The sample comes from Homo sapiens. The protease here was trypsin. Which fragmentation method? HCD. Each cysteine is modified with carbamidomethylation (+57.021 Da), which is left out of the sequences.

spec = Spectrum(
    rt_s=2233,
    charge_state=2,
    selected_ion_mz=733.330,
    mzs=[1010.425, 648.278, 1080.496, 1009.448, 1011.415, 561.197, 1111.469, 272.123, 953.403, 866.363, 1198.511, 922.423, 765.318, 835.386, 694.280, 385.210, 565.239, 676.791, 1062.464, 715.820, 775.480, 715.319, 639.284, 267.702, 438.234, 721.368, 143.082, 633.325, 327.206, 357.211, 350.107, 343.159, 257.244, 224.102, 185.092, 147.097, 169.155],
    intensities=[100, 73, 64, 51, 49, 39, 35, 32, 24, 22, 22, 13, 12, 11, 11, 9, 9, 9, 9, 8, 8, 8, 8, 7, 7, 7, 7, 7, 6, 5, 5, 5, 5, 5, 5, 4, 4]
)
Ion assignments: 565.239 (y4), 694.280 (y5), 765.318 (y6), 866.363 (y7), 953.403 (y8), 1010.425 (y9), 1111.469 (y10), 1198.511 (y11), 648.278 (y12^2), 676.791 (y13^2), 639.284 (y12-18^2), 438.234 (b5-18), 185.092 (int PS), 343.159 (int GPST)
Peptide: LGPSTGSTAETQ[Deamidated]CR, almost certain, 99%
Modified residues: deamidation on Q12 | Formula: C57H96N18O25S | Explained intensity: 48% | Backbone bonds with an ion: 10 of 13 | Source protein: Zinc finger CCCH domain-containing protein 13 (ZC3H13, Q5T200) | Location: 30-43 | Taxon: Homo sapiens | Neutral mass: 1464.645 Da | Order not shown by the fragments: T11-R14
Probable second peptide in the scan: AAEIASSDSANVSSR, charge 2, m/z 732.85; its peaks: 143.082 (b2), 272.123 (b3), 385.210 (b4), 835.386 (y8), 922.423 (y9), 1009.448 (y10), 1080.496 (y11)